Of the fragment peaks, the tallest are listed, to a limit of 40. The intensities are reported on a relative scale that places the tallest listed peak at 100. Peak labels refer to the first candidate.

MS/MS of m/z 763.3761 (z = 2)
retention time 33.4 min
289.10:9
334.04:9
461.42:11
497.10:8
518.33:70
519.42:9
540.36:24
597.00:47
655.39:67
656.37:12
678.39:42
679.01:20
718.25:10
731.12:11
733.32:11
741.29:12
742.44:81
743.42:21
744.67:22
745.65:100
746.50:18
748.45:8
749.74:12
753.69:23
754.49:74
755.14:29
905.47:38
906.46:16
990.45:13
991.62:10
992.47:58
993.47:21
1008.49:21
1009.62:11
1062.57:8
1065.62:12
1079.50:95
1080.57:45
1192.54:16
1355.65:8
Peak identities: y10 at 1079.50, y7 at 742.44, precursor-H2O++ at 754.49, y5 at 518.33, y6 at 655.39, y9 at 992.47, y11++ at 597.00, y10 13C at 1080.57, y12++ at 678.39, y8 at 905.47, y10++ at 540.36, y9 13C at 993.47, y7 13C at 743.42, b9 at 1008.49, y8 13C at 906.46, y11 at 1192.54, b9-H2O at 990.45, y6 13C at 656.37, b10 at 1065.62, y4 at 461.42, b9 13C at 1009.62, b9-H2O 13C at 991.62, y5 13C at 519.42, y9++ at 497.10, y12 at 1355.65, y10-NH3 at 1062.57
Putative peptide: GLYLSSYSHGGQTR
ID confidence: 99%
Modified residues: none
Formula: C66H100N20O22
Monoisotopic mass: 1524.7321 Da
Error: +3.6 ppm
Intensity explained: 74%
Protein match: Aminopeptidase N (A0A8W8MFB7)
Residues: 232-245

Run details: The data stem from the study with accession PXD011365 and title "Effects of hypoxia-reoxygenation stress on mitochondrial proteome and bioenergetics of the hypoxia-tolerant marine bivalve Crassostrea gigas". The material is from Magallana gigas. The sample: material: gill mitochondria. Enzymatic digestion was performed using trypsin. Fragmentation was done with CID. The fragment scans are low resolution (about ±0.5 m/z).